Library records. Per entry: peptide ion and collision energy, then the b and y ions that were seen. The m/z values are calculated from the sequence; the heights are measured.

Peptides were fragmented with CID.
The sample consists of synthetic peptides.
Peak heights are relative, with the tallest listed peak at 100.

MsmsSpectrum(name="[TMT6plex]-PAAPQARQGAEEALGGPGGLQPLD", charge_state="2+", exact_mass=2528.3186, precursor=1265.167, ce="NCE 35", productMz=[398.260,469.297,472.240,694.409,718.378,753.897,765.446,796.420,810.439,838.950,853.441,867.460,910.463,915.987,918.466,921.547,944.497,973.008,982.495,1023.547,1029.550,1031.022,1049.605,1066.540,1093.579,1094.584,1106.627,1142.106,1177.664,1198.648,1223.627,1306.707,1435.749,1506.786,1619.870,1676.892,1733.913,1764.887,1835.925,1887.987], int=[3.00,9.00,3.00,2.00,4.00,3.00,3.00,5.00,6.00,2.00,3.00,7.00,3.00,6.00,1.00,4.00,7.00,11.00,2.00,3.00,24.00,2.00,7.00,3.00,100.00,7.00,8.00,5.00,6.00,34.01,8.00,9.00,10.00,7.00,15.00,9.00,9.00,2.00,1.00,1.00], ion=["b2+","b3+","y4+","b5+","b12++","b13++","b6+","y8+","b14++","b15++","y9+","b16++","y10+","b17++","y19++","b7+","b18++","b19++","y20++","y11+","b20++","y21++","b8+","y22++","b21++","y12+","b9+","b22++","b10+","b23++","y13+","b11+","b12+","b13+","b14+","b15+","b16+","y18+","y19+","b18+"])

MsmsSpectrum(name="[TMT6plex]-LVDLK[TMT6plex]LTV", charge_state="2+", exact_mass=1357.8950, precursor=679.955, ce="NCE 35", productMz=[343.254,442.323,459.297,514.349,557.350,570.891,621.415,670.434,689.476,802.560,917.587,1016.655,1027.692], int=[26.00,17.00,1.00,38.99,100.00,60.99,52.00,25.00,8.00,85.01,24.00,29.00,1.00], ion=["b1+","b2+","y6++","b5++","b3+","b6++","b7++","b4+","y4+","y5+","y6+","y7+","b5+"])

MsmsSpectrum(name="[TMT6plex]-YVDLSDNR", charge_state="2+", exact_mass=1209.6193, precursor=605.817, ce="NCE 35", productMz=[175.119,289.162,393.234,404.189,491.221,492.302,719.332,720.413,807.445,818.400,922.472,1036.515], int=[1.00,66.99,12.00,1.00,2.00,14.00,4.00,8.00,5.00,6.00,100.00,5.00], ion=["y1+","y2+","b1+","y3+","y4+","b2+","y6+","b4+","b5+","y7+","b6+","b7+"])

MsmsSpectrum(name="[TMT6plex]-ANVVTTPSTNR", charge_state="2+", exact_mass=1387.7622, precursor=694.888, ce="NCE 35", productMz=[289.162,301.207,338.175,388.698,390.210,415.250,477.242,487.767,514.319,574.294,613.387,675.342,714.435,776.390,815.482,875.458,974.527,999.567,1088.569,1100.615,1214.658], int=[3.23,30.64,1.61,1.61,6.45,67.72,3.23,14.51,100.00,54.83,88.72,20.97,51.61,80.66,77.44,100.00,29.03,9.68,61.28,6.45,20.97], ion=["y2+","b1+","y6++","y7++","y3+","b2+","y4+","y9++","b3+","y5+","b4+","y6+","b5+","y7+","b6+","y8+","y9+","b8+","y10+","b9+","b10+"])

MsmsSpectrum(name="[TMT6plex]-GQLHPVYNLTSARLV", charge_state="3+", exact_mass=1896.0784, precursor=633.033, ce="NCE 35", productMz=[231.170,287.192,333.200,381.727,387.271,415.250,431.261,458.309,512.792,528.334,545.341,569.814,616.854,626.356,646.388,665.393,676.880,685.383,720.396,759.472,833.965,861.514,873.515,890.507,1036.579,1135.647,1232.700], int=[1.00,2.00,37.99,8.00,5.00,12.00,26.00,5.00,15.00,37.99,16.00,25.00,52.98,3.00,41.99,100.00,5.00,1.00,2.00,16.00,1.00,2.00,28.00,1.00,47.00,4.00,14.00], ion=["y2+","b1+","b4++","b5++","y3+","b2+","b6++","y4+","b7++","b3+","y5+","b8++","y11++","b9++","y6+","b4+","b10++","y12++","b11++","y7+","b13++","b6+","y8+","b14++","y9+","y10+","y11+"])

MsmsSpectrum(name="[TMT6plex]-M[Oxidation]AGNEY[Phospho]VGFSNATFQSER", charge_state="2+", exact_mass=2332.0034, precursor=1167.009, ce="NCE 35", productMz=[377.206,391.194,448.243,505.264,519.252,520.244,619.307,622.289,666.321,671.823,748.350,767.368,793.338,838.405,857.859,914.881,943.391,952.448,978.910,991.379,1039.480,1090.448,1147.469,1186.549,1243.570,1294.538,1342.639,1381.570,1495.613,1566.650,1585.668,1667.697,1714.711,1814.766,1828.754,1885.775,1942.824,1956.812], int=[15.00,11.00,12.00,4.00,24.00,2.00,15.00,3.00,35.01,4.00,25.00,37.99,4.00,42.99,12.00,13.00,4.00,52.00,9.00,29.00,66.02,89.99,12.00,21.00,100.00,35.01,35.01,6.00,21.00,10.00,52.00,4.00,7.00,5.00,10.00,12.00,8.00,26.00], ion=["b1+","y3+","b2+","b3+","y4+","y9++","b4+","y11++","y5+","y12++","b5+","y6+","y13++","y7+","y14++","y15++","y16++","y8+","y17++","b6+","y9+","b7+","b8+","y10+","y11+","b9+","y12+","b10+","b11+","b12+","y13+","b13+","y14+","b14+","y15+","y16+","b15+","y17+"])

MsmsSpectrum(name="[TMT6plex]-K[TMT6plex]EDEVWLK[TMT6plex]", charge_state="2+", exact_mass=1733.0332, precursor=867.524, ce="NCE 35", productMz=[376.276,480.774,489.360,530.308,587.428,623.348,675.439,679.890,716.471,774.508,831.498,903.550,960.540,1018.577,1059.609,1147.620,1245.688,1358.772], int=[31.01,5.00,23.00,8.00,17.00,12.00,35.01,8.00,15.00,23.00,100.00,60.01,27.00,16.00,28.00,16.00,23.00,24.00], ion=["y1+","b4++","y2+","b5++","b1+","b6++","y3+","b7++","b2+","y4+","b3+","y5+","b4+","y6+","b5+","y7+","b6+","b7+"])

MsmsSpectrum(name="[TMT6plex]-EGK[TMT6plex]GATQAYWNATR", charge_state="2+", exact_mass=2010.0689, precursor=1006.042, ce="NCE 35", productMz=[347.204,359.213,461.247,565.832,591.289,601.351,619.799,647.326,682.882,773.492,775.922,810.389,826.939,830.514,832.943,868.462,881.426,901.551,918.986,1110.533,1130.657,1181.570,1201.694,1238.591,1364.757,1550.837,1595.849,1652.871,1664.880,1735.917,1836.964], int=[5.00,6.00,4.00,4.00,1.00,10.00,2.00,12.00,14.00,10.00,9.00,8.00,100.00,7.00,33.01,18.01,11.00,12.00,22.00,12.00,11.00,5.00,13.00,24.00,15.00,6.00,1.00,15.00,6.00,1.00,18.99], ion=["y3+","b1+","y4+","b7++","y10++","b8++","y11++","y5+","b9++","b3+","b10++","y6+","y13++","b4+","b11++","b12++","y7+","b5+","b13++","y9+","b7+","y10+","b8+","y11+","b9+","b10+","y12+","y13+","b11+","b12+","b13+"])